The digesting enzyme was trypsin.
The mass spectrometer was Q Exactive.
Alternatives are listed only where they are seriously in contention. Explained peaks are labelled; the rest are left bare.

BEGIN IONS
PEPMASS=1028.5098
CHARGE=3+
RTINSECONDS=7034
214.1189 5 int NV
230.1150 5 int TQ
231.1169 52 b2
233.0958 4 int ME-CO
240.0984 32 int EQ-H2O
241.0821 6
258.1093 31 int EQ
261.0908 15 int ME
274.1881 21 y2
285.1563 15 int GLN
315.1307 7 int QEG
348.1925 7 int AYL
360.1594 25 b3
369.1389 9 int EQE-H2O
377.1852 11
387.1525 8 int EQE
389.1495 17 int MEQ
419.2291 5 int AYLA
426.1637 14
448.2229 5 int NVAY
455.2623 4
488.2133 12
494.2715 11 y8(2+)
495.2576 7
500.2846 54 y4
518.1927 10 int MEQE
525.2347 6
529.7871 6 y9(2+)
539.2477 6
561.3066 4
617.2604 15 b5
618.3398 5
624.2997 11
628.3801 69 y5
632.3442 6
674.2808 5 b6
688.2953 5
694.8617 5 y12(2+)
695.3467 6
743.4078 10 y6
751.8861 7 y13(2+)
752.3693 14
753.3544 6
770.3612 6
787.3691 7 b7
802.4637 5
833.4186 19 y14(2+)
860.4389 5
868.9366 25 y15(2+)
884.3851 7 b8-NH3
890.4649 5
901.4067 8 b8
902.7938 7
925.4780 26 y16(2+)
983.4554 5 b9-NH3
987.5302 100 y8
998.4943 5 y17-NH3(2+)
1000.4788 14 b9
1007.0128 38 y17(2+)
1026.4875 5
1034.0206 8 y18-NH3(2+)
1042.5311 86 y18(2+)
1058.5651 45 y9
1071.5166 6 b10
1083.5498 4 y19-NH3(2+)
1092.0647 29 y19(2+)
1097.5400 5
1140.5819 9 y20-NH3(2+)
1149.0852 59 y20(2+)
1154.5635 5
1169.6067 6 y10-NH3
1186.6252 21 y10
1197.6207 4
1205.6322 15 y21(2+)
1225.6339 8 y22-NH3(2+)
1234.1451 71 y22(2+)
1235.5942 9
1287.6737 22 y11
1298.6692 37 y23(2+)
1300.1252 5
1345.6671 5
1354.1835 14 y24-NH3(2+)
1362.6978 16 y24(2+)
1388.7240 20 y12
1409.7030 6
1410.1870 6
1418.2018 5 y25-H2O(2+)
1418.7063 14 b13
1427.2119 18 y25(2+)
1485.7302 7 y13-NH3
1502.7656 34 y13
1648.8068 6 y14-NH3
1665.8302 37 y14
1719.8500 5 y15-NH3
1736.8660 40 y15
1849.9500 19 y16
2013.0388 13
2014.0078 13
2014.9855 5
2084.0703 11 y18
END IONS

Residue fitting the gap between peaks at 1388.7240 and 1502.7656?
Spacing 114.0416 -> asparagine (N), residue mass 114.0429.

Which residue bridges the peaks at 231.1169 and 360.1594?
A difference of 129.0425 is observed; it matches glutamate (E), residue mass 129.0426.

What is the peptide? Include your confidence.
VMEQEGLNVAYLAYNTTQAPFDKPEVR (prob. 99%)

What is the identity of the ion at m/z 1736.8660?
The ion at m/z 1736.8660 is y15, corresponding to the last 15 residues (AYNTTQAPFDKPEVR), charge 1+.

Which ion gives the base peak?
That peak, m/z 987.5302, is y8: the last 8 residues (PFDKPEVR), charge 1+.